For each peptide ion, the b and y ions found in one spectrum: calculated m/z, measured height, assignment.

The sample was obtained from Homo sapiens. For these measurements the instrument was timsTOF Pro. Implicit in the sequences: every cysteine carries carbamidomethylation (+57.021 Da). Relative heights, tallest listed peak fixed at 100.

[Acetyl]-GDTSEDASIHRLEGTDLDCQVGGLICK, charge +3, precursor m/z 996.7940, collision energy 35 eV
307.143 <78> "y2"
532.189 <35> "b5"
647.354 <25> "y6"
718.253 <18> "b7"
863.879 <58> "b16++"
1034.512 <41> "y9"
1055.428 <46> "b10"
1057.950 <100> "b19++"
1149.539 <53> "y10"
1229.097 <41> "y22++"
1337.134 <63> "y24++"
1341.619 <35> "b25++"

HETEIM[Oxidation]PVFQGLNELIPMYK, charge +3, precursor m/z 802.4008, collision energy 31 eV
477.223 <43> "b8++"
610.283 <32> "b5"
643.298 <58> "b11++"
653.347 <89> "y11++"
757.319 <42> "b6"
764.438 <60> "y6"
821.383 <57> "b14++"
877.925 <100> "b15++"
893.480 <12> "y7"
898.460 <45> "y15++"
953.440 <30> "b8"
1100.508 <15> "b9"
1177.629 <52> "y10"

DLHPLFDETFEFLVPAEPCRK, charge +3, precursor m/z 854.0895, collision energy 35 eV
366.177 <100> "b3"
429.219 <71> "y7++"
560.297 <34> "y4"
608.829 <69> "y10++"
672.809 <34> "b11++"
673.350 <34> "y11++"
746.343 <53> "b12++"
746.884 <29> "y12++"
760.377 <25> "y6"
802.885 <10> "b13++"
838.409 <3> "b7"
857.430 <23> "y7"
956.498 <20> "y8"
1098.046 <30> "y18++"

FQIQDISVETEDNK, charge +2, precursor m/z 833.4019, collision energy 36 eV
261.156 <44> "y2"
276.134 <59> "b2"
376.183 <100> "y3"
389.218 <53> "b3"
505.225 <50> "y4"
517.277 <98> "b4"
606.273 <32> "y5"
632.304 <46> "b5"
735.316 <48> "y6"
745.388 <94> "b6"
832.420 <57> "b7"
834.384 <52> "y7"
921.416 <71> "y8"
931.488 <14> "b8"
1034.500 <60> "y9"
1060.531 <13> "b9"
1149.527 <42> "y10"
1277.586 <32> "y11"
1390.670 <16> "y12"

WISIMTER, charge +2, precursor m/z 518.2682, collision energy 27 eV
300.171 <18> "b2"
304.162 <5> "y2"
387.203 <8> "b3"
405.209 <20> "y3"
536.250 <18> "y4"
649.334 <24> "y5"
736.366 <100> "y6"
849.450 <25> "y7"

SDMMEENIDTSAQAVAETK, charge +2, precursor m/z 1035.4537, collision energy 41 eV
377.203 <100> "y3"
448.240 <61> "y4"
465.147 <72> "b4"
547.309 <47> "y5"
594.190 <62> "b5"
618.346 <40> "y6"
723.232 <78> "b6"
746.404 <21> "y7"
817.441 <21> "y8"
837.275 <32> "b7"
904.473 <23> "y9"
950.359 <19> "b8"
1065.386 <27> "b9"
1120.548 <39> "y11"
1452.562 <18> "b13"
1605.760 <9> "y15"
1622.667 <4> "b15"

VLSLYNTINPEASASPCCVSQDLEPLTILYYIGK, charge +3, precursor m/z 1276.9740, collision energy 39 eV
300.192 <87> "b3"
317.218 <100> "y3"
413.276 <33> "b4"
480.282 <82> "y4"
643.345 <77> "y5"
756.429 <67> "y6"
791.430 <48> "b7"
833.459 <38> "y14++"
869.513 <35> "y7"
904.514 <69> "b8"
926.509 <70> "y16++"
1018.557 <62> "b9"
1135.066 <60> "y19++"
1178.582 <71> "y20++"
1180.698 <50> "y10"
1214.100 <68> "y21++"
1244.652 <54> "b11"
1257.616 <85> "y22++"
1309.740 <8> "y11"
1315.689 <32> "b12"
1406.183 <60> "y25++"
1560.790 <46> "b15"

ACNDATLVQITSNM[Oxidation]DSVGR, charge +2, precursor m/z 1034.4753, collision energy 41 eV
418.241 <100> "y4"
461.145 <72> "b4"
532.182 <85> "b5"
533.268 <33> "y5"
746.314 <82> "b7"
794.346 <50> "y7"
845.382 <80> "b8"
881.378 <47> "y8"
973.441 <19> "b9"
982.426 <38> "y9"
1086.525 <20> "b10"
1095.510 <60> "y10"
1223.568 <59> "y11"
1322.637 <60> "y12"
1435.721 <69> "y13"

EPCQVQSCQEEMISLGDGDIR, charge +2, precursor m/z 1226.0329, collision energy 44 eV
288.203 <100> "y2"
460.251 <57> "y4"
614.260 <36> "b5"
832.416 <79> "y8"
945.500 <75> "y9"
1076.541 <38> "y10"
1205.583 <7> "y11"

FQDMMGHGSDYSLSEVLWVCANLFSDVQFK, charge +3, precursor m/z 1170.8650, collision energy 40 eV
294.181 <100> "y2"
422.240 <34> "y3"
521.308 <34> "y4"
636.335 <53> "y5"
714.353 <43> "y12++"
723.367 <48> "y6"
870.436 <19> "y7"
892.866 <54> "b16++"
949.408 <54> "b17++"
977.990 <54> "y16++"
1042.448 <35> "b18++"
1168.600 <24> "y10"
1328.630 <28> "y11"
1394.614 <40> "b24++"
1427.699 <19> "y12"